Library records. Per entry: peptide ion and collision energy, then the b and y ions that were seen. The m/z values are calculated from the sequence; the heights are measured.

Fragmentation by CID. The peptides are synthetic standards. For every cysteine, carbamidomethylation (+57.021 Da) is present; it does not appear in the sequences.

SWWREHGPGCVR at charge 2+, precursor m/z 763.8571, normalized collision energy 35
274.119/10 = b2
323.160/3 = y6++
391.690/4 = y7++
434.218/4 = y3
456.211/4 = y8++
460.198/7 = b3
470.215/3 = b7++
491.239/5 = y4
518.741/2 = b8++
534.262/11 = y9++
547.252/9 = b9++
588.292/42 = y5
616.299/29 = b4
627.301/55 = y10++
645.314/73 = y6
676.801/24 = b11++
720.341/16 = y11++
745.342/64 = b5
782.373/100 = y7
882.401/51 = b6
911.415/54 = y8
939.422/31 = b7
1036.475/2 = b8
1067.516/1 = y9
1093.496/5 = b9
1253.527/3 = b10
1352.595/22 = b11

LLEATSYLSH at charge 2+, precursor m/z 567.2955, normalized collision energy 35
227.175/38 = b2
243.109/7 = y2
354.172/1 = y6++
356.218/23 = b3
427.255/17 = b4
454.211/6 = y8++
510.753/8 = y9++
519.256/17 = y4
528.303/11 = b5
606.288/32 = y5
615.335/5 = b6
707.336/39 = y6
778.398/42 = b7
891.482/3 = b8
907.416/100 = y8
978.514/1 = b9
1020.500/3 = y9

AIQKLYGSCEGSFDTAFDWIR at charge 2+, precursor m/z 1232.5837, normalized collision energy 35
441.282/4 = b4
474.282/30 = y3
554.366/15 = b5
575.782/1 = b10++
589.309/6 = y4
604.292/4 = b11++
629.299/1 = y10++
647.808/1 = b12++
657.809/1 = y11++
717.429/16 = b6
721.343/2 = b13++
722.331/1 = y12++
736.378/14 = y5
774.451/5 = b7
778.856/2 = b14++
802.346/3 = y13++
807.415/11 = y6
829.380/5 = b15++
861.483/8 = b8
864.898/5 = b16++
874.373/1 = y15++
908.462/69 = y7
938.433/7 = b17++
955.904/6 = y16++
1012.446/5 = y17++
1021.514/8 = b9
1023.489/20 = y8
1076.494/38 = y18++
1088.986/13 = b19++
1140.523/7 = y19++
1145.528/9 = b20++
1150.556/24 = b10
1170.558/37 = y9
1207.578/12 = b11
1257.590/18 = y10
1294.610/6 = b12
1314.611/48 = y11
1441.678/10 = b13
1443.654/21 = y12
1556.705/53 = b14
1603.685/24 = y13
1657.753/5 = b15
1690.717/25 = y14
1728.790/6 = b16
1747.738/100 = y15
1875.858/9 = b17
1910.801/71 = y16
1990.885/42 = b18

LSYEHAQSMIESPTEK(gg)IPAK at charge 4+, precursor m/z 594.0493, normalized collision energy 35
201.123/5 = b2
315.203/9 = y3
415.196/2 = b7++
428.287/4 = y4
442.914/1 = y11+++
450.761/1 = y7++
458.712/2 = b8++
486.594/4 = y12+++
499.287/18 = y8++
515.604/4 = y13+++
524.232/4 = b9++
542.803/14 = y9++
558.291/3 = y14+++
580.774/8 = b10++
581.970/4 = y15+++
607.325/2 = y10++
627.656/3 = y16+++
630.288/2 = b5
645.295/4 = b11++
649.304/2 = b16+++
663.867/7 = y11++
670.425/12 = y5
686.998/2 = b17+++
688.811/5 = b12++
701.325/1 = b6
719.349/27 = b18+++
725.025/100 = y18+++
729.387/2 = y12++
737.338/2 = b13++
743.028/1 = b19+++
754.035/72 = y19+++
772.903/4 = y13++
787.861/2 = b14++
799.467/4 = y6
829.384/2 = b7
836.932/1 = y14++
872.451/1 = y15++
900.515/2 = y7
916.416/1 = b8
973.452/4 = b16++
997.568/3 = y8
1047.456/2 = b9
1084.600/1 = y9

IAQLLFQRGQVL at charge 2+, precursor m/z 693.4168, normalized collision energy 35
231.170/4 = y2
313.187/4 = b3
416.250/2 = y4
426.271/4 = b4
514.306/2 = b9++
539.355/12 = b5
572.352/10 = y5
578.335/52 = b10++
601.356/6 = y10++
627.870/100 = b11++
636.875/5 = y11++
700.410/4 = y6
814.482/6 = b7
847.478/19 = y7
960.562/7 = y8
970.583/10 = b8
1027.605/4 = b9
1073.647/4 = y9
1155.663/17 = b10

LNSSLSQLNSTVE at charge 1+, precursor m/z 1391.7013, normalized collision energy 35
515.282/3 = b5
549.251/1 = y5
662.336/5 = y6
730.373/18 = b7
790.394/11 = y7
843.457/24 = b8
877.426/12 = y8
957.500/22 = b9
990.510/6 = y9
1044.532/25 = b10
1077.542/9 = y10
1145.580/27 = b11
1164.574/12 = y11
1244.648/100 = b12

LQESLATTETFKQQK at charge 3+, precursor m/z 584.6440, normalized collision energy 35
242.150/7 = b2
371.193/2 = b3
555.793/3 = y9++
591.312/2 = y10++
647.854/3 = y11++
691.370/14 = y12++
755.891/100 = y13++
819.920/7 = y14++

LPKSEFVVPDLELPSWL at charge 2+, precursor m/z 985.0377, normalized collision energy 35
318.181/2 = y2
502.266/30 = y4
555.314/1 = b5
615.350/8 = y5
702.382/3 = b6
734.408/1 = b13++
801.451/22 = b7
826.451/2 = b15++
857.477/3 = y7
900.519/100 = b8
919.490/8 = b16++
928.496/3 = y16++
1069.556/80 = y9
1112.599/7 = b10
1168.625/16 = y10
1225.683/5 = b11
1267.693/2 = y11
1354.725/10 = b12
1467.809/40 = b13

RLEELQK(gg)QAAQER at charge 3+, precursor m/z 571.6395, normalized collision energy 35
175.119/4 = y1
270.192/3 = b2
287.651/1 = y5++
304.162/10 = y2
321.184/1 = b5++
351.680/1 = y6++
385.214/1 = b6++
399.235/14 = b3
432.220/24 = y3
472.749/42 = y7++
503.257/65 = y4
506.283/23 = b7++
528.278/77 = b4
536.778/6 = y8++
574.294/44 = y5
593.320/16 = y9++
605.831/24 = b9++
641.362/58 = b5
657.842/6 = y10++
702.353/73 = y6
705.378/5 = b11++
722.363/1 = y11++
769.420/100 = b6
778.905/2 = y12++
944.491/14 = y7
1011.558/5 = b7

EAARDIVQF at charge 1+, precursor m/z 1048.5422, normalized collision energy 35
393.213/5 = y3
428.225/16 = b4
543.252/35 = b5
621.324/15 = y5
656.336/10 = b6
755.405/18 = b7
777.425/10 = y6
848.462/13 = y7
883.463/95 = b8
919.500/100 = y8

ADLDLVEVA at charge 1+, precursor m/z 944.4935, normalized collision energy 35
415.182/1 = b4
528.266/4 = b5
627.335/17 = b6
756.377/27 = b7
855.446/100 = b8